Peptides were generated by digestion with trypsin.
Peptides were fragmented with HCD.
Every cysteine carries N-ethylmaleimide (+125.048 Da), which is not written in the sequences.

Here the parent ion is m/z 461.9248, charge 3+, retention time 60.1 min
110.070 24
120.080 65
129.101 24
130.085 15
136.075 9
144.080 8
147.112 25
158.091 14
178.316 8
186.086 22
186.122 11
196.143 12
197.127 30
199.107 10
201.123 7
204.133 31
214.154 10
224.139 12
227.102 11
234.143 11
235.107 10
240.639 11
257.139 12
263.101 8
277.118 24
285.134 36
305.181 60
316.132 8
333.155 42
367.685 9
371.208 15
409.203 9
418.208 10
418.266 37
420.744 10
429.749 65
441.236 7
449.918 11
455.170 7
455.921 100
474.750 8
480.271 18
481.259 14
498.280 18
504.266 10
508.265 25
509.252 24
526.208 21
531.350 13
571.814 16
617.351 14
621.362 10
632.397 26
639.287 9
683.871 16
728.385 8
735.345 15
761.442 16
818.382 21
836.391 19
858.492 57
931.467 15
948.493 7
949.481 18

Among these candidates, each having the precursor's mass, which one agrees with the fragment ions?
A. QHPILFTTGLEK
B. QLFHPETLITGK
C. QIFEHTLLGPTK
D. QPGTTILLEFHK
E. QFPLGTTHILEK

B. Compare the matched b and y ions: 1 for A, 11 for B, 3 for C, 1 for D and 1 for E.

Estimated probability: 99%
Peaks accounted for:
110.070: immonium H
120.080: immonium F
129.101: y(1)-18
130.085: y(1)-17
147.112: y(1)
186.122: y(2)-18
199.107: int. PE-28
201.123: y(4)-17^2
204.133: y(2)
214.154: a(2)
224.139: b(2)-18
227.102: int. PE
257.139: int. FH-28
285.134: int. FH
305.181: y(3)
367.685: b(6)-18^2
371.208: b(3)-18
418.208: b(7)-18^2
418.266: y(4)
420.744: y(8)-18^2
429.749: y(8)^2
441.236: int. PETL
455.921: prec-18^3
474.750: b(8)-18^2
498.280: y(9)^2
508.265: b(4)-18
509.252: b(4)-17
531.350: y(5)
571.814: y(10)^2
632.397: y(6)
735.345: b(6)-17
761.442: y(7)
836.391: b(7)-17
858.492: y(8)
948.493: b(8)-18
949.481: b(8)-17